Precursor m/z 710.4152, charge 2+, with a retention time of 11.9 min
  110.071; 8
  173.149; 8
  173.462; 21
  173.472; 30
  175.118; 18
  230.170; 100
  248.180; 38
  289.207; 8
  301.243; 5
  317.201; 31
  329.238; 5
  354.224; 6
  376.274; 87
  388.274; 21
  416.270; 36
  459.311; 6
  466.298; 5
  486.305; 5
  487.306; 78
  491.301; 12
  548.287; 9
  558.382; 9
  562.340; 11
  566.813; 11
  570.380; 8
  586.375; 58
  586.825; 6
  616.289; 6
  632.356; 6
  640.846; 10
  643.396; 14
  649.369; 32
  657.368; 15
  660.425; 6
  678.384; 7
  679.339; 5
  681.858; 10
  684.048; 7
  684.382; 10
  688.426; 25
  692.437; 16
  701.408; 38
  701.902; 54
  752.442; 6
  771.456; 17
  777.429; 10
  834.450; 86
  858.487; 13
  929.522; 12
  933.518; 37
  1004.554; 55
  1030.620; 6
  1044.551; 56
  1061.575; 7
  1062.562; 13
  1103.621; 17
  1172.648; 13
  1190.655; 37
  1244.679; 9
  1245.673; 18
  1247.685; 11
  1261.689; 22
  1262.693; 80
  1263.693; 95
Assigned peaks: {"376.274": "y1", "491.301": "y2", "562.340": "y3", "649.369": "y4", "777.429": "y5", "834.450": "y6", "933.518": "y7", "1004.554": "y8", "1103.621": "y9", "317.201": "b1", "416.270": "b2", "487.306": "b3", "586.375": "b4", "643.396": "b5", "771.456": "b6", "858.487": "b7", "929.522": "b8", "1044.551": "b9", "289.207": "a1", "388.274": "a2", "459.311": "a3", "558.382": "a4", "701.408": "parent-H2O 2+", "701.902": "parent-NH3 2+", "230.170": "whole tag"}
First choice: [TMT6plex]-SVAVGQSADK[TMT6plex] - 99%
Elemental formula: C55[13C]8H108N14[15N]2O20
Precursor mass error: +1.7 ppm
Matched intensity: 59%
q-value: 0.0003
Species: Chaetomium thermophilum
Order taken from the database: none

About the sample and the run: The sample comes from Thermochaetoides thermophila. Experimental condition: strain: CGMCC 3.17990; material: mycelium; medium: CCM medium; time: 3 days growth; temperature: 30, 50 and 55 °C mixed in one TMT set; fraction: 18. The protease used was trypsin. Acquired on Q Exactive Plus with HCD.